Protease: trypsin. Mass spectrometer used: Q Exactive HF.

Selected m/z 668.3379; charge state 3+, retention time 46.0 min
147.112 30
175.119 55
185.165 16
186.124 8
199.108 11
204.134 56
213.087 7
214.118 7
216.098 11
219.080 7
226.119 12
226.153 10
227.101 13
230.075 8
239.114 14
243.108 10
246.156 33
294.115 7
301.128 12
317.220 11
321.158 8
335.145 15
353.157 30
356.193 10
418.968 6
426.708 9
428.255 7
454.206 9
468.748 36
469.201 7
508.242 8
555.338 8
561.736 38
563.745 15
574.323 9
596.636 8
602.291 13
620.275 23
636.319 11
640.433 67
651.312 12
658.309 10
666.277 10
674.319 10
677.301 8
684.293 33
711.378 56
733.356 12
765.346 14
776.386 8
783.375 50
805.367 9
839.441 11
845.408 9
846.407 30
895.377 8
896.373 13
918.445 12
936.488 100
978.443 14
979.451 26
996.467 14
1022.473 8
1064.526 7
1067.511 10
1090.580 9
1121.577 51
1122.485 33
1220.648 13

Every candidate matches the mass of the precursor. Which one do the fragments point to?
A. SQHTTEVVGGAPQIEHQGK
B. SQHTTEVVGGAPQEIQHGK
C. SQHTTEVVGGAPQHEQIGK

Selected: C, SQHTTEVVGGAPQHEQIGK.

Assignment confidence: confident
Marked peaks:
147.112,y_1
186.124,y_2-H2O
204.134,y_2
214.118,internal VGG
216.098,b_2
226.119,internal PQ
239.114,internal HT
317.220,y_3
335.145,b_3-H2O
353.157,b_3
356.193,y_6++
428.255,y_4-NH3
454.206,b_4
468.748,y_8++
469.201,internal HTTE
574.323,y_5
596.636,y_17+++
620.275,internal PQHEQ
666.277,b_6-H2O
684.293,b_6
711.378,y_6
765.346,b_7-H2O
783.375,b_7
839.441,y_7
936.488,y_8
979.451,b_10-NH3
996.467,b_10
1067.511,b_11
1121.577,y_11
1220.648,y_12